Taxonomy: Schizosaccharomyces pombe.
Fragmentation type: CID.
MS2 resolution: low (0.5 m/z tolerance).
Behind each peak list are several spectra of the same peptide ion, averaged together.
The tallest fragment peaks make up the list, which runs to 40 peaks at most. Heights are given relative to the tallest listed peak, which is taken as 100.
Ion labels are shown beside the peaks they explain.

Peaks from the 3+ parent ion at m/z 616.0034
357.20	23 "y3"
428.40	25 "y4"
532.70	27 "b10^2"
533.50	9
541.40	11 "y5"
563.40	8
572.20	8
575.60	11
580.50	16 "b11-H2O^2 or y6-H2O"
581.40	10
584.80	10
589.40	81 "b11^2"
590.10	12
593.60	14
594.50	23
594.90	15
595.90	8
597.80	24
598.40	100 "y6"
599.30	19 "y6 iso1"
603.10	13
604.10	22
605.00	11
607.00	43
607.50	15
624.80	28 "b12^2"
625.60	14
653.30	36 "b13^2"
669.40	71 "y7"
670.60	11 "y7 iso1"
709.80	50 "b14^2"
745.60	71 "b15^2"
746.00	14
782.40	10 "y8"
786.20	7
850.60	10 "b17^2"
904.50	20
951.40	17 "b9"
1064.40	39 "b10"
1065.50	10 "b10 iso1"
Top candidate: APEPDPETNLIAGLAPLK
Match confidence: 0.90
Modifications: none
Molecular formula: C83H136N20O27
Calculated monoisotopic mass: 1844.9884 Da
Bond coverage: 8 of 17
From protein: Serine O-succinyltransferase (cys2, Q10341)
Location: 414-431
Protein's organism: Schizosaccharomyces pombe
Order not fixed by the main ion series: A1-N9, P16-L17